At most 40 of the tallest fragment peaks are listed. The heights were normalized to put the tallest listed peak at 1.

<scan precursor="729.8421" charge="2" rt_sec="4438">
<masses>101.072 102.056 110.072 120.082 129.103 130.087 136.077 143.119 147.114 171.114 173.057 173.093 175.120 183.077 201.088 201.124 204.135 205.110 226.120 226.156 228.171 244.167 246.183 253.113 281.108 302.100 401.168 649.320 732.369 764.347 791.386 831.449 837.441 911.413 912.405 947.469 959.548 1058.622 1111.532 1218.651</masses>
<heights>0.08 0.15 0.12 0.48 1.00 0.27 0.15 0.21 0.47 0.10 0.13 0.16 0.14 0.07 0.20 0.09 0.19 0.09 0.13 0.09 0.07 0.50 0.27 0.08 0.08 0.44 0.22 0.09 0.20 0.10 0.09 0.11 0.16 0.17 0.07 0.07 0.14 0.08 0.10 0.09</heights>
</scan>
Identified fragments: 129.103 = y1-H2O; 120.082 = Imm-F; 147.114 = y1; 130.087 = y1-NH3; 201.088 = b2; 204.135 = y2; 911.413 = y8; 173.093 = a2; 102.056 = a1; 1111.532 = y10; 764.347 = y7; 649.320 = y6; 183.077 = b2-H2O
Best match: EAFSLFDKDSDGK [0.99]
Modified residues: none
Calculated monoisotopic mass: 1457.6674 Da
Error: +1.5 ppm
Explained intensity: 46%
Bonds covered: 7 of 12
From protein: Calmodulin (CMD1, P23286)
Taxon: Candida albicans
Observed mass: 1457.670 Da
Probably co-isolated: DGEVVKIEVEDVK (2+, m/z 729.89): 173.057 = b2; 246.183 = y2; 302.100 = b3; 401.168 = b4; 831.449 = y7; 959.548 = y8; 1058.622 = y9

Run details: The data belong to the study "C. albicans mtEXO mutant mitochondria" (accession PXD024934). The sample analysed here came from Candida albicans. Conditions of this sample: material: isolated mitochondria; extract: FASP trypsin digest. Enzyme used for proteolysis: trypsin. Instrument: LTQ Orbitrap Elite, HCD.